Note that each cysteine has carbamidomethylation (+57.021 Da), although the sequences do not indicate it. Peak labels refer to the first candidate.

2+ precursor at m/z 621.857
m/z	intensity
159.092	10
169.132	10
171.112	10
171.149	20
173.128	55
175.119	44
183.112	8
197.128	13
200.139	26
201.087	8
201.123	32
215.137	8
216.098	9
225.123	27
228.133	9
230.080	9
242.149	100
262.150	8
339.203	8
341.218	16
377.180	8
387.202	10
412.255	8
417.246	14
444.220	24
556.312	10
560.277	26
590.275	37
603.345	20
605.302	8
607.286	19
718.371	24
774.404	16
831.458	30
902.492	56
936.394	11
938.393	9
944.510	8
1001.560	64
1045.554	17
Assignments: y4 = 417.246, y6 = 603.345, y7 = 718.371, y8 = 831.458, y9 = 902.492, y10 = 1001.560, b2 = 242.149, b3 = 341.218, b4 = 412.255, y2-H2O = 200.139, y2-NH3 = 201.123, y11-H2O++ = 556.312, b2-NH3 = 225.123, internal VA = 171.112, internal QV = 228.133
Putative peptide: LQVALDSVQAAK
Match confidence: confident
Modifications: none | Monoisotopic mass: 1241.6980 Da | Bonds covered: 6 of 11

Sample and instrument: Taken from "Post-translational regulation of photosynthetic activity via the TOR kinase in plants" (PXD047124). The origin of the sample is Nicotiana benthamiana. Sample details: material: leaf; treatment: biotin labelling; time: 30 min; extract: streptavidin enrichment of biotinylated proteins. The enzyme used for digestion was trypsin. MS/MS on Q Exactive, fragmentation by HCD.